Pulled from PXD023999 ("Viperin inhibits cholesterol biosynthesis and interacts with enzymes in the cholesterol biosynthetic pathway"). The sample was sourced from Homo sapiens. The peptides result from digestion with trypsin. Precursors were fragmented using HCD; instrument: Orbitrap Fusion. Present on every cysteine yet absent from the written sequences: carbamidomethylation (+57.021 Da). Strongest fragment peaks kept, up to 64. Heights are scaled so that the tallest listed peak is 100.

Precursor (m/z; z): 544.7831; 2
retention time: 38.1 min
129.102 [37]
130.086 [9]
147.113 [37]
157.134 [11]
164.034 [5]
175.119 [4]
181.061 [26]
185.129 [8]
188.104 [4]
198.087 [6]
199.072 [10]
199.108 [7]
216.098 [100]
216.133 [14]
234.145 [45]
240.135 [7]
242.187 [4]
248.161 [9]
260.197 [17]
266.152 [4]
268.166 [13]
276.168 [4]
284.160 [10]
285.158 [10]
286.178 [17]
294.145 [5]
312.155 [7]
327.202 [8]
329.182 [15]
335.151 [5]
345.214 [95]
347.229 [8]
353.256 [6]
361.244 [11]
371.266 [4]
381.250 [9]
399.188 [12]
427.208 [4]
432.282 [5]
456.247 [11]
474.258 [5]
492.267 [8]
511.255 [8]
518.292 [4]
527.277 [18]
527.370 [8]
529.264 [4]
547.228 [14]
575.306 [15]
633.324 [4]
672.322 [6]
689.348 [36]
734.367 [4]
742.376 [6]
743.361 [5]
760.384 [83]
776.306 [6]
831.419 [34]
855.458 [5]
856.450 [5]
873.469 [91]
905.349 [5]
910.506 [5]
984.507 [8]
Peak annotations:
y1 +K	147.113
y2 +T	248.161
y3 +P	345.214
y4 +E	474.258
y5 +T	575.306
y6 +N	689.348
y7 +A	760.384
y8 +L	873.469
b2 +SQ	216.098
b3 +L	329.182
y1-H2O	129.102
y1-NH3	130.086
y3-H2O	327.202
y4-H2O	456.247
y6-NH3	672.322
y7-H2O	742.376
y7-NH3	743.361
y8-H2O	855.458
y8-NH3	856.450
y9-NH3	984.507
y9-H2O++	492.267
b2-H2O	198.087
b2-NH3	199.072
b3-NH3	312.155
a2	188.104
int. LA-CO	157.134
int. LA	185.129
int. PT	199.108
Peptide: SQLANTEPTK (confidence 99%)
Mods: none
Formula: C45H77N13O18
Calculated mass: 1087.5510 Da
Precursor error: +0.6 ppm
Intensity explained: 64%
Taxon: Homo sapiens
Precursor neutral mass: 1087.552 Da